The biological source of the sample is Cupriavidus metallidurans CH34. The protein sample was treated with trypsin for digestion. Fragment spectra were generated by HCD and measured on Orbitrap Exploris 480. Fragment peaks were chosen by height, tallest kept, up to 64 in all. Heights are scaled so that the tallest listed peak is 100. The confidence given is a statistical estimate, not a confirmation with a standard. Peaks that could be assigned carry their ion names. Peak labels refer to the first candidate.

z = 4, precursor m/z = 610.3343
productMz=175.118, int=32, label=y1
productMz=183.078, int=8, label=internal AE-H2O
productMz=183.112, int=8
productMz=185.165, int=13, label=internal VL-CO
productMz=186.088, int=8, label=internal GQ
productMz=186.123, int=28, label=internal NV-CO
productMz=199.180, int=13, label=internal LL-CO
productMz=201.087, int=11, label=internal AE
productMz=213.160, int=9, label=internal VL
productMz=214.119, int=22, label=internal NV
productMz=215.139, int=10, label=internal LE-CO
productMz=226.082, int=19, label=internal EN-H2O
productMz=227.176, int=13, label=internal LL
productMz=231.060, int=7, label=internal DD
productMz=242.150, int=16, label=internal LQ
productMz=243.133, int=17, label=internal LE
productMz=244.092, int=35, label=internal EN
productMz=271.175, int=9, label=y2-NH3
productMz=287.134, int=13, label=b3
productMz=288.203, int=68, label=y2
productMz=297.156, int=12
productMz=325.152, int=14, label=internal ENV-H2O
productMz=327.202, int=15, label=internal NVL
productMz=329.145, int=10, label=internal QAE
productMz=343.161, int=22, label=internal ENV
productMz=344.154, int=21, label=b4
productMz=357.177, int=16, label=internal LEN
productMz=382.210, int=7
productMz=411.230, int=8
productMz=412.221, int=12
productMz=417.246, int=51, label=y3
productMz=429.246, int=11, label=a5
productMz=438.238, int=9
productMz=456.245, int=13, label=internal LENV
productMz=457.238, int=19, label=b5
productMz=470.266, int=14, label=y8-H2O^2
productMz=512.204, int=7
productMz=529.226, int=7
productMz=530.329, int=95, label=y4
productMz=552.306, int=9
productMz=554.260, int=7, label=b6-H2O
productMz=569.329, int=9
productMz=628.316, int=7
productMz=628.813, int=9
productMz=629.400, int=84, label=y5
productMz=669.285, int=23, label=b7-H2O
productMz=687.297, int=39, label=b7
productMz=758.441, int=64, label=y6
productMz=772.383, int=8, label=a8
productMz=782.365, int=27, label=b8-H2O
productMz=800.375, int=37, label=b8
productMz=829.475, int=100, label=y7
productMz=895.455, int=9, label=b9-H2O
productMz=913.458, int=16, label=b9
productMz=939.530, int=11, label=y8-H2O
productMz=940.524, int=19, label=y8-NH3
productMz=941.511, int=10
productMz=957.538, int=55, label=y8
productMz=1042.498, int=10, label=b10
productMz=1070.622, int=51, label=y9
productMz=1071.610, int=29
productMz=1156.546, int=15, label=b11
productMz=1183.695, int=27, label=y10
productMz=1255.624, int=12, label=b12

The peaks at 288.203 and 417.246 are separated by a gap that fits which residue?
That is a gap of 129.043, so it matches glutamate (E) (residue mass 129.043).

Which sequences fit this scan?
{"TGQGIDDLLENVLLQAEVLELR": "near certain, 99%"}

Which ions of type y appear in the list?
y1, y2, y3, y4, y5, y6, y7, y8, y9 and y10.

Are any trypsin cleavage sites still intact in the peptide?
No missed cleavages.

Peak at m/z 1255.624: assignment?
Assignment for m/z 1255.624: b12, i.e. the first 12 residues (TGQGIDDLLENV), charge 1+.

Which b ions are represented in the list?
b3, b4, b5, b7, b8, b9, b10, b11 and b12.